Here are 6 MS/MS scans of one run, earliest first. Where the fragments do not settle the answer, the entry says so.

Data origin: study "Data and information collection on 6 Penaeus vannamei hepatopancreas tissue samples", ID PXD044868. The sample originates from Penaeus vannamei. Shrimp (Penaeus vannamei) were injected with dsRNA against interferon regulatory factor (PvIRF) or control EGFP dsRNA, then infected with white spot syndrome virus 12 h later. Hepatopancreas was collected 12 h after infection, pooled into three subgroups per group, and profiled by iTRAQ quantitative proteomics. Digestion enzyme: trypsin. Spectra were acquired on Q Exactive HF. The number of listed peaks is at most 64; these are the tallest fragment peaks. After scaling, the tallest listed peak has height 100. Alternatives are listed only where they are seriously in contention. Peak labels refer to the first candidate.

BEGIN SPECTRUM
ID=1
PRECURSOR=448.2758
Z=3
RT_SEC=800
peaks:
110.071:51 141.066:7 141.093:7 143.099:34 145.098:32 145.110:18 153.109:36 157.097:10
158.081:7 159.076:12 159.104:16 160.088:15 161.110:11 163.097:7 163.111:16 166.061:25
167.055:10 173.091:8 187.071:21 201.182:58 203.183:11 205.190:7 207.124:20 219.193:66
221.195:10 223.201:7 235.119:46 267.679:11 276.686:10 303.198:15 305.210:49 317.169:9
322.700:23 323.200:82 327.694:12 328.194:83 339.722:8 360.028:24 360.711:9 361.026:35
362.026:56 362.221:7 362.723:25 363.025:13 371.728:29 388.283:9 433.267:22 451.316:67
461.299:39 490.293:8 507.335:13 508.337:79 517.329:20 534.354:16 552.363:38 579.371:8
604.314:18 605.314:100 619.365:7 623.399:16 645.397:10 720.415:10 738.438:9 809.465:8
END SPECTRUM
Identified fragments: {"451.316": "y1+ +K(+304.21)", "552.363": "y2+ +T", "276.686": "y2++", "623.399": "y3+ +A", "809.465": "y5+ +AD", "534.354": "b2+ +TK(+304.21)", "267.679": "b2++", "303.198": "b3++ +A", "720.415": "b4+ +D", "360.711": "b4++", "517.329": "b2-NH3+", "305.210": "tag ion"}
Candidate sequences:
* TK(+304.21)ADATK(+304.21) (low)

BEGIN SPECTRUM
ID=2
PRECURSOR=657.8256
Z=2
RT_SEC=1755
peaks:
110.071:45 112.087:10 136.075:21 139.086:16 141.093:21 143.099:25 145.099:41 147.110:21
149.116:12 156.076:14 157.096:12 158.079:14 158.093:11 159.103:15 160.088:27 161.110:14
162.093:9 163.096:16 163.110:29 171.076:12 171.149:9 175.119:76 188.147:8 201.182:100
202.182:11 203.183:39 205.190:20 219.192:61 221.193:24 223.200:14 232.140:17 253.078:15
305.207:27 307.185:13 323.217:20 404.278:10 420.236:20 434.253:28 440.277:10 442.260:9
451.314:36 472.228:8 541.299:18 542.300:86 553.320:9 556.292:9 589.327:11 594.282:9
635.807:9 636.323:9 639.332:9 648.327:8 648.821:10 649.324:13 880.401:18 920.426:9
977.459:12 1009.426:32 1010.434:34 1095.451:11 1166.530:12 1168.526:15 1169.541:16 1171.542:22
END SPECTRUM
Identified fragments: {"175.119": "y1+ +R", "589.327": "y5+", "880.401": "y7+ +C(+57.02)M", "434.253": "b1+ +(+304.21)-E", "594.282": "b2+ +C(+57.02)", "158.093": "y1-NH3+", "112.087": "R-NH3 immonium"}
Candidate sequences:
* (+304.21)-EC(+57.02)MATLER via the M+1 peak (low)

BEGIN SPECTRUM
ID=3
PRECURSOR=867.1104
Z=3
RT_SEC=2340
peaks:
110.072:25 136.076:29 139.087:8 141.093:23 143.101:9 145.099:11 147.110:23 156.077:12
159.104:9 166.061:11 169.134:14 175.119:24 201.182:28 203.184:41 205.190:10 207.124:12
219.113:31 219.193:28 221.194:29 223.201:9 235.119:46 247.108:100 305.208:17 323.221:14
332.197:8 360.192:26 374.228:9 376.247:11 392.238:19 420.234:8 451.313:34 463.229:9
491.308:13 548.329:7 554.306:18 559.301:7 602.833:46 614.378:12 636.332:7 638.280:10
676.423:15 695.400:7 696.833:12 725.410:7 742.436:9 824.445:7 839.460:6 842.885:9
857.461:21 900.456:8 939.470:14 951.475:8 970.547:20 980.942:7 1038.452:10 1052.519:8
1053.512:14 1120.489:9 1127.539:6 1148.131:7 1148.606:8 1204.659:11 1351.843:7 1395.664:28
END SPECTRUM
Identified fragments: {"451.313": "y1+ +K(+304.21)", "614.378": "y2+ +Y", "742.436": "y3+ +Q", "857.461": "y4+ +D", "970.547": "y5+ +L", "554.306": "y6++ +H", "1204.659": "y7+ +P", "602.833": "y7++", "392.238": "b1+ +(+304.21)-S", "491.308": "b2+ +V", "548.329": "b3+ +G", "695.400": "b4+ +F", "824.445": "b5+ +E", "939.470": "b6+ +D", "1053.512": "b7+ +N", "1395.664": "b10+ +LND", "725.410": "y3-NH3+", "839.460": "y4-H2O+", "420.234": "y4-H2O++", "463.229": "int(DPHL)", "110.072": "H immonium", "136.076": "Y immonium"}
Candidate sequences:
* (+304.21)-SVGFEDNLNDPHLDQYK(+304.21) (very high)
Chemical formula: C101[13C]14H175N29[15N]2O37
Termini: one end was not made by the enzyme

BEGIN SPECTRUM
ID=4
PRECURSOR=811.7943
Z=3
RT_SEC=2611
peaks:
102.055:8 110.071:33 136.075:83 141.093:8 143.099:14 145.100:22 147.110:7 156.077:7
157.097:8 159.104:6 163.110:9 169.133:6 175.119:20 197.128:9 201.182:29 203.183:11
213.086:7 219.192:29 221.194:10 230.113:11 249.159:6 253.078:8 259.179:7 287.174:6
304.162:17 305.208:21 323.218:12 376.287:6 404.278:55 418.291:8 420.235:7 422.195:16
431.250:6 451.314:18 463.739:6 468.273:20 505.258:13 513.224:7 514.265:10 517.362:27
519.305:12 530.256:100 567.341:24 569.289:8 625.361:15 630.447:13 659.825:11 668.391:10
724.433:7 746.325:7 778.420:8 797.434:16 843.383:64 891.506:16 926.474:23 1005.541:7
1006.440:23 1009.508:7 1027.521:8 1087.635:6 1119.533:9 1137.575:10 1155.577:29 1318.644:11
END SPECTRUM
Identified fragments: {"451.314": "y1+ +K(+304.21)", "625.361": "y2+ +C(+71.04)", "724.433": "y3+ +V", "431.250": "y4++ +H", "1005.541": "y6+ +GS", "404.278": "b1+ +(+304.21)-V", "519.305": "b2+ +D", "778.420": "b5+ +TGT", "891.506": "b6+ +L", "1087.635": "b8+ +PV", "376.287": "a1+", "102.055": "E immonium", "110.071": "H immonium"}
Candidate sequences:
* (+304.21)-VDTGTLPVVEIGSHVC(+71.04)K(+304.21) (high)
Chemical formula: C93[13C]14H181N27[15N]2O32S

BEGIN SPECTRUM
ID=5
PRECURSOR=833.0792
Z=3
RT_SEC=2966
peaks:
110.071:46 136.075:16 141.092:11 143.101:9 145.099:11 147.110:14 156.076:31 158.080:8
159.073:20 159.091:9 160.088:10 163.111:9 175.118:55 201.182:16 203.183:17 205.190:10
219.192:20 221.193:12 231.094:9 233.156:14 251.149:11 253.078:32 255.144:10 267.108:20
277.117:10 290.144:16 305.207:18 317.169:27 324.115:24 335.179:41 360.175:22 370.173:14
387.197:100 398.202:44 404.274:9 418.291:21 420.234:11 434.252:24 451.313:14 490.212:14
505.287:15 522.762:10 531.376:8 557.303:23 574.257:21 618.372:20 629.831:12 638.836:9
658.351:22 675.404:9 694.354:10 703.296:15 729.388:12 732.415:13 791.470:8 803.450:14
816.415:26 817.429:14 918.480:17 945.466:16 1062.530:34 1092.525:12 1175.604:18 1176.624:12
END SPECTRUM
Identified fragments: {"175.118": "y1+ +R", "290.144": "y2+ +N(+0.98)", "387.197": "y3+ +P", "557.303": "y5+ +GI", "658.351": "y6+ +T", "729.388": "y7+ +A", "816.415": "y8+ +S", "945.466": "y9+ +E", "1092.525": "y10+ +F", "434.252": "b1+ +(+304.21)-E", "505.287": "b2+ +A", "618.372": "b3+ +L", "675.404": "b4+ +G", "732.415": "b5+ +G", "803.450": "b6+ +A", "918.480": "b7+ +D", "1062.530": "b9+ +SG", "1175.604": "b10+ +L", "370.173": "y3-NH3+"}
Candidate sequences:
* (+304.21)-EALGGADSGLTEFESATGIPN(+0.98)R (very high)
Chemical formula: C99[13C]7H169N28[15N]O40

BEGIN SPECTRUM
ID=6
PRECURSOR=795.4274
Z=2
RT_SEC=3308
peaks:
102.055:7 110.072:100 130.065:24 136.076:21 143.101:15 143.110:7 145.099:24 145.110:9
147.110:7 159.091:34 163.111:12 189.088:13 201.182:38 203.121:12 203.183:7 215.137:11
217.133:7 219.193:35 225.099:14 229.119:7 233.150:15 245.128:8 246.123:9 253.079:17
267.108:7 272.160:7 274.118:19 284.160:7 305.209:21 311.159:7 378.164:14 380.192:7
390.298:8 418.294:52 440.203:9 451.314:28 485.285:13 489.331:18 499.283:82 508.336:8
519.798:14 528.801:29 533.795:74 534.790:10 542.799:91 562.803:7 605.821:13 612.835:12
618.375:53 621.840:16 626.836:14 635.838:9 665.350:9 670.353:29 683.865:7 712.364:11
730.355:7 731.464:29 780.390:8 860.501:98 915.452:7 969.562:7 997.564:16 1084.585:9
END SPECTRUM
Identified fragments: {"233.150": "y2+ +TL", "730.355": "y6+", "418.294": "b1+ +(+304.21)-L", "489.331": "b2+ +A", "618.375": "b3+ +E", "731.464": "b4+ +I", "860.501": "b5+ +E", "997.564": "b6+ +H", "499.283": "b6++", "1084.585": "b7+ +S", "542.799": "b7++", "635.838": "b8++ +W", "215.137": "y2-H2O+", "533.795": "b7-H2O++", "626.836": "b8-H2O++", "670.353": "b9-H2O++", "390.298": "a1+", "969.562": "a6+", "189.088": "int(ST)", "225.099": "int(HS)", "246.123": "int(SW-CO)", "267.108": "int(EH)", "274.118": "int(SW)", "380.192": "int(IEH)", "102.055": "E immonium", "110.072": "H immonium", "159.091": "W immonium", "305.209": "tag ion"}
Candidate sequences:
* (+304.21)-LAEIEHSWSTL (very high)
Chemical formula: C65[13C]7H112N17[15N]O22
Termini: one end was not made by the enzyme